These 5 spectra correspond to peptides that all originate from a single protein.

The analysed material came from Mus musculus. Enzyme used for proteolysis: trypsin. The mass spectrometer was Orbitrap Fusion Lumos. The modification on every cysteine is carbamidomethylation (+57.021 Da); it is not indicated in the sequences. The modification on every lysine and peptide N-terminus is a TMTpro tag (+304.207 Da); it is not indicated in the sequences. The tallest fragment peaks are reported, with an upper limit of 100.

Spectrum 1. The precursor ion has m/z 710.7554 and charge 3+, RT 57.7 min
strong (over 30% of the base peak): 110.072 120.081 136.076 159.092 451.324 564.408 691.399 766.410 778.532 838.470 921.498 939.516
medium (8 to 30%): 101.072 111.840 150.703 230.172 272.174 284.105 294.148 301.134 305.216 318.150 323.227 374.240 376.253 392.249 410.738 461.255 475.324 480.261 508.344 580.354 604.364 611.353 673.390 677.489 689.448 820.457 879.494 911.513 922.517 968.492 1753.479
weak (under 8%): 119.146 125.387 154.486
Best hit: AVESFTWNITILK [firm]
Ions assigned:
451.324: y1 +K
564.408: y2 +L
677.489: y3 +I
778.532: y4 +T
376.253: b1 +A
475.324: b2 +V
604.364: b3 +E
691.399: b4 +S
838.470: b5 +F
939.516: b6 +T
673.390: b4-H2O
820.457: b5-H2O
921.498: b6-H2O
301.134: internal WN
120.081: imm. F
159.092: imm. W
305.216: intact tag

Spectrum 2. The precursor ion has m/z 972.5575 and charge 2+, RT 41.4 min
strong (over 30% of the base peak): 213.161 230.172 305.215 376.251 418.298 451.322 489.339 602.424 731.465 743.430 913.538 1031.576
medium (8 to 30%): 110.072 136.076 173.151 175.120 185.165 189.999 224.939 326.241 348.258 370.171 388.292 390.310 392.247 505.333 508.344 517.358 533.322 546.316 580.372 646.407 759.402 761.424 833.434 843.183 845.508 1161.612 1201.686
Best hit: ALIENADAVYEK [firm]
Ions assigned:
451.322: y1 +K
580.372: y2 +E
743.430: y3 +Y
913.538: y5 +AV
376.251: b1 +A
489.339: b2 +L
602.424: b3 +I
731.465: b4 +E
845.508: b5 +N
1031.576: b7 +AD
1201.686: b9 +AV
348.258: a1
136.076: imm. Y
305.215: intact tag

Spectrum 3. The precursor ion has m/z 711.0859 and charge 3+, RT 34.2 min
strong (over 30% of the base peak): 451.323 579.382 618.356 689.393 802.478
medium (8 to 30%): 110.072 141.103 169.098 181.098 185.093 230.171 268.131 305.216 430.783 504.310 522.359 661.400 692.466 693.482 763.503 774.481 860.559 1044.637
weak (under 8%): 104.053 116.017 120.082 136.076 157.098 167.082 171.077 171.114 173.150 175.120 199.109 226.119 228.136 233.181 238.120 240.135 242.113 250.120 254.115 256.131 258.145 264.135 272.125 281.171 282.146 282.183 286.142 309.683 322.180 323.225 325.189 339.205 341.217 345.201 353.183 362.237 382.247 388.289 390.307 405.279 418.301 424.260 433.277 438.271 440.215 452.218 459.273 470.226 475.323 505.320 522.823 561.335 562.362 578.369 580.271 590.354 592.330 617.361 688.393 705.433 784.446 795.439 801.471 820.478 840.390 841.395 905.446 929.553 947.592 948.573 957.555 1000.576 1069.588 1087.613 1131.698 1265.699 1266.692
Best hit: GAAGGALPTSPSPALGAK [firm]
Ions assigned:
451.323: y1 +K
522.359: y2 +A
579.382: y3 +G
692.466: y4 +L
763.503: y5 +A
860.559: y6 +P
430.783: y6^2
947.592: y7 +S
1044.637: y8 +P
522.823: y8^2
362.237: b1 +G
433.277: b2 +A
504.310: b3 +A
561.335: b4 +G
618.356: b5 +G
689.393: b6 +A
802.478: b7 +L
1000.576: b9 +PT
1087.613: b10 +S
405.279: a2
661.400: a6
774.481: a7
141.103: internal PA-CO
157.098: internal SP-CO
167.082: internal SP-H2O
169.098: internal PA
171.114: internal LG
181.098: internal PT-H2O
185.093: internal SP
199.109: internal PT
238.120: internal SPA-H2O
254.115: internal SPS-H2O
256.131: internal SPA
264.135: internal PSP-H2O
268.131: internal PTS-H2O
272.125: internal SPS
282.146: internal PSP
282.183: internal ALP
286.142: internal PTS
339.205: internal GALP
353.183: internal PSPA
470.226: internal PTSPS
305.216: intact tag

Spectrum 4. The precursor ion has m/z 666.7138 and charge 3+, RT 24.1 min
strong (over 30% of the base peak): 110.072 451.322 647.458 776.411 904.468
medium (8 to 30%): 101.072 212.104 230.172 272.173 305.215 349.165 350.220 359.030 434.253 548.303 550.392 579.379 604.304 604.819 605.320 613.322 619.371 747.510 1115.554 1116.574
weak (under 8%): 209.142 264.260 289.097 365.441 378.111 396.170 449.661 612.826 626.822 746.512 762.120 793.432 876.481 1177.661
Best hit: ENVEQPNHVPVK [firm]
Ions assigned:
451.322: y1 +K
550.392: y2 +V
746.512: y4 +VP
434.253: b1 +E
548.303: b2 +N
776.411: b4 +VE
904.468: b5 +Q
1115.554: b7 +PN
626.822: b8^2 +H
619.371: a3
876.481: a5
212.104: internal PN
349.165: internal PNH
101.072: imm. Q
110.072: imm. H
305.215: intact tag

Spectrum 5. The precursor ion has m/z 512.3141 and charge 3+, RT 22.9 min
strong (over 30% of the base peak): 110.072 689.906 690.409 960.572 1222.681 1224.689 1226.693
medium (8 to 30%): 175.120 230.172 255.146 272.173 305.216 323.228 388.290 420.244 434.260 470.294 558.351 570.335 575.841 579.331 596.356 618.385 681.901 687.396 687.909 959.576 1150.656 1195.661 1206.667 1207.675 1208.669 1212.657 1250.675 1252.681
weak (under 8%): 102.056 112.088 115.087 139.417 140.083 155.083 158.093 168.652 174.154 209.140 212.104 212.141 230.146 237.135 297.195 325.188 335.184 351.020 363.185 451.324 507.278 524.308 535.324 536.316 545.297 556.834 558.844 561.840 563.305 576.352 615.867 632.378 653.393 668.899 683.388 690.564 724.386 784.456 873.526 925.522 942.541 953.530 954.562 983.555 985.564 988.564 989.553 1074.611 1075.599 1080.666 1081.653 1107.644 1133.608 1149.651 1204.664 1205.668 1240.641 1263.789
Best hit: DSKPGGLPR [firm]
Ions assigned:
175.120: y1 +R
272.173: y2 +P
596.356: y6
558.351: y8^2 +SK
420.244: b1 +D
507.278: b2 +S
470.294: b3^2 +K
575.841: b6^2 +PGG
632.378: b7^2 +L
158.093: y1-NH3
255.146: y2-NH3
579.331: y6-NH3
112.088: imm. R-NH3
305.216: intact tag

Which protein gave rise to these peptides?
Inactive phospholipase C-like protein 2 (Plcl2, Q8K394).

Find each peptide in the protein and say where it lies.
GAAGGALPTSPSPALGAK (7-24), DSKPGGLPR (96-104), ENVEQPNHVPVK (600-611), ALIENADAVYEK (1014-1025), AVESFTWNITILK (1057-1069).

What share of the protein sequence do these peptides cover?
6%, that is 64 of 1128 residues.